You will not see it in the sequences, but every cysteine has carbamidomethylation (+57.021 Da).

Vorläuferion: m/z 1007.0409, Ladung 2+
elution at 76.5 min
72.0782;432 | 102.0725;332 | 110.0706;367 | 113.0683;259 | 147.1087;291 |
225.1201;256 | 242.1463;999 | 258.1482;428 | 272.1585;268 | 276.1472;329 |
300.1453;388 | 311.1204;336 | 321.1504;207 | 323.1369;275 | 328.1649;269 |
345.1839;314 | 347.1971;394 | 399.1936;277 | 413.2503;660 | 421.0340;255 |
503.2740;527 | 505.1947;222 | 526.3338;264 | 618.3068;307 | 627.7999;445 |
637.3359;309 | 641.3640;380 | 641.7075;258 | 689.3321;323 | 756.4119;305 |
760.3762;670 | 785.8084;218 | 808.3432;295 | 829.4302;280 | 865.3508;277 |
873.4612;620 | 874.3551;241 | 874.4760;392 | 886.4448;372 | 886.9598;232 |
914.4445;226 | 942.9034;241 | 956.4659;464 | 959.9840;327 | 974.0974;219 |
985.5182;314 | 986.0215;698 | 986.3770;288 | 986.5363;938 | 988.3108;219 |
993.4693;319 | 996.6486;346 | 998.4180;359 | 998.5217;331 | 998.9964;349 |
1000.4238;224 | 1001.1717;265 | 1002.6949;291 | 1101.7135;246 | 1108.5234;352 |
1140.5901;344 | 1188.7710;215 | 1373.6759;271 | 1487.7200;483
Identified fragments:
347.1971  y3 +AEK
503.2740  y5 +GV
618.3068  y6 +D
760.3762  y8 +AA
873.4612  y9 +L
986.5363  y10 +L
1487.7200  y15
886.4448  y17 2+ +K[Carbamyl]L
242.1463  b2 +IQ
413.2503  b3 +K[Carbamyl]
526.3338  b4 +L
641.3640  b5 +D
956.4659  b8 +EDA
1140.5901  b10 +AL
258.1482  y2-H2O
225.1201  b2-NH3
998.5217  parent-NH3 2+
72.0782  imm(V)
Best hit: IQK[Carbamyl]LDEDAALLAADGVAEK
Estimated confidence: 0.90
Runners-up: none in contention
Modifications: carbamylation on K3; Chemical formula: C86H145N23O32; Calculated monoisotopic mass: 2012.0426 Da; Matched intensity: 39%; Bonds covered: 11 of 18; Source protein: Large ribosomal subunit protein uL15 (rplO, I3R7N7); Residues: 67-85; Taxon: Haloferax mediterranei; Precursor neutral mass: 2012.067 Da; Residues whose order the peaks leave open: I1-Q2, E6-A8, G15-V16, A17-K19

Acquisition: This one is from Haloferax mediterranei ATCC 33500. Conditions of this sample: strain: R-4 (ATCC 33500); material: membrane fraction (detergent micelles); genotype: wild type; treatment: anaerobic with 50 mM nitrate (denitrifying); time: 6 days anaerobic incubation; medium: 20% salt water with 0.5% yeast extract; extract: Triton X-100 solubilised membrane proteins; method: reversed-phase peptide LC, positive ESI QTOF, Auto MS/MS. Enzyme: trypsin. Fragmentation used: CID.